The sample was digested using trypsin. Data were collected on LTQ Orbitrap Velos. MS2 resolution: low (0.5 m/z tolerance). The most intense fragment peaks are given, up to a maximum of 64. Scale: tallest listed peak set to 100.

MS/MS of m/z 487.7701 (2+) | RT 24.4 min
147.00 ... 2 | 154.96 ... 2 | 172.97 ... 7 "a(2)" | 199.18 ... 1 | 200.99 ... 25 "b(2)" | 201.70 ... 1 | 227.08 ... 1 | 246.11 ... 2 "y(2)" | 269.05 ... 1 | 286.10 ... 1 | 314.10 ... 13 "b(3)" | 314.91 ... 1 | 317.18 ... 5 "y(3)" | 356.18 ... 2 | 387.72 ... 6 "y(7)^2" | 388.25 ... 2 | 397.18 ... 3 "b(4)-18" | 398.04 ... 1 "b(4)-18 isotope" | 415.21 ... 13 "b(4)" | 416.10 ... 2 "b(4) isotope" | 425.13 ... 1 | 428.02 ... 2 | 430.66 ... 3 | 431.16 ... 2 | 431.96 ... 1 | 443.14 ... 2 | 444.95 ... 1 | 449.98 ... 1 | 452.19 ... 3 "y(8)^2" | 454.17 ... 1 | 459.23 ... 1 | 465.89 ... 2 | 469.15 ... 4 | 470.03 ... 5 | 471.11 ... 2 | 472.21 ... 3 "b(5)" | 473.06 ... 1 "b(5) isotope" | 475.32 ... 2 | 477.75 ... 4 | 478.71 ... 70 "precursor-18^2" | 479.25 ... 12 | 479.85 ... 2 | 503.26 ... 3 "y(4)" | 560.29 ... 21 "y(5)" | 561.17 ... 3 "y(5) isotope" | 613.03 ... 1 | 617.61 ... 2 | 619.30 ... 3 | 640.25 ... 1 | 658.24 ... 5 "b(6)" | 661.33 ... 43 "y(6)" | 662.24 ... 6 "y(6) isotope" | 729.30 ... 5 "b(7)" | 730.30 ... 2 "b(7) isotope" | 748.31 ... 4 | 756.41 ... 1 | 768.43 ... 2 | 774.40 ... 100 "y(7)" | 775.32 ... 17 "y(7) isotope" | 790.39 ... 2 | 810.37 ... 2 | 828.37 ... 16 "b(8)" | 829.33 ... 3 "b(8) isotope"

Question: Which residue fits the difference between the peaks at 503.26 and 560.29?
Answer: The spacing of 57.03 matches glycine (G), whose residue mass is 57.02.

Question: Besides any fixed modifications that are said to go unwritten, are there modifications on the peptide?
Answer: No, none.

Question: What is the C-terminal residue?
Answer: Lysine (K).

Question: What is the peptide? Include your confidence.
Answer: AELTGWAVK
ID confidence: very strong, 99%
Competing matches: none

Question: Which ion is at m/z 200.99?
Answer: The peak at m/z 200.99 is the ion b(2), which here means the first 2 residues (AE), charge 1+.